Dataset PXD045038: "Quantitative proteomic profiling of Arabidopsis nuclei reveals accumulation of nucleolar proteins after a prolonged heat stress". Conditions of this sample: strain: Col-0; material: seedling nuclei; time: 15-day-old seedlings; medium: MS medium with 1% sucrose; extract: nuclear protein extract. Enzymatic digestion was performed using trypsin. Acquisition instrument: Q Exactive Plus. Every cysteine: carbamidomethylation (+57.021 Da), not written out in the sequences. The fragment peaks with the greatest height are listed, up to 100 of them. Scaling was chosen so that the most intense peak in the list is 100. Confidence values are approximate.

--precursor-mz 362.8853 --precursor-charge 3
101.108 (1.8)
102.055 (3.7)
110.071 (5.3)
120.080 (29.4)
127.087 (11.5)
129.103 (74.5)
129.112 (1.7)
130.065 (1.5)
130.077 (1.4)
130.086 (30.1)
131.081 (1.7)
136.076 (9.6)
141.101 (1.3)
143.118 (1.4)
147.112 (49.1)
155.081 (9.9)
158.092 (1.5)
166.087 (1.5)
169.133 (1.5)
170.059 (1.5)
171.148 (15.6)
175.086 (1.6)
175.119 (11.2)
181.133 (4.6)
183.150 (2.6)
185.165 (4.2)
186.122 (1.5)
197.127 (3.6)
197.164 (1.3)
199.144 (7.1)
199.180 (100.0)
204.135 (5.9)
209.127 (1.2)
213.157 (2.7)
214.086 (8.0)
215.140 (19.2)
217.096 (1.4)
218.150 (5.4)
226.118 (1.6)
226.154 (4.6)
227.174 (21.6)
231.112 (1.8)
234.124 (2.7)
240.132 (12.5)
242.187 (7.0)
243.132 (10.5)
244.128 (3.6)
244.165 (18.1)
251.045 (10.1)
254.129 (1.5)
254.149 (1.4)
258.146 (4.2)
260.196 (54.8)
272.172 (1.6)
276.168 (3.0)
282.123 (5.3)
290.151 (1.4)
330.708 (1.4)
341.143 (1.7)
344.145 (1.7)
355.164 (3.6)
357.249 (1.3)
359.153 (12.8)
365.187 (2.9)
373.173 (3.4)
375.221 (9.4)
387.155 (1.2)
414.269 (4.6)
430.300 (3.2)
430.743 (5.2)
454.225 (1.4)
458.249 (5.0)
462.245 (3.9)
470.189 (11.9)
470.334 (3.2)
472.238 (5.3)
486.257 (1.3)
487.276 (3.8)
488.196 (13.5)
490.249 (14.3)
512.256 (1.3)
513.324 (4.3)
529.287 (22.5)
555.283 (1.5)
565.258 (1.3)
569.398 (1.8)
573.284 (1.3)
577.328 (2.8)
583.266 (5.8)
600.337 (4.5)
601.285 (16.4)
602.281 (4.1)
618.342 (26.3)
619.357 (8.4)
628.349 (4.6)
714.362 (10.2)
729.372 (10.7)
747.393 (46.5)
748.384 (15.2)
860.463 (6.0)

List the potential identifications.
  LLIEKDDLK [confident]

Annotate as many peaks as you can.
a2 (199.180), y1-H2O (129.103), y2 (260.196), y1 (147.112), y6 (747.393), y1-NH3 (130.086), y5 (618.342), b2 (227.174), int. IE-CO (215.140), y4 (490.249), int. EKDD (488.196), int. KDD (359.153), y6-H2O (729.372), int. IE (243.132), y3 (375.221), y2-H2O (242.187), y7 (860.463), y4-H2O (472.238), y7(2+) (430.743), y5-H2O (600.337), y8(2+) (487.276), imm(E) (102.055), int. KD (244.128), y6-H2O(2+) (365.187), imm(K) (101.108), int. DDL (344.145), int. IEKD (486.257)

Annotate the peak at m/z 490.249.
The peak at m/z 490.249 is y4: the last 4 residues (DDLK), charge 1+.

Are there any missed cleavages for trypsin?
Missed sites: 1, after K5.

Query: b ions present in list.
b2.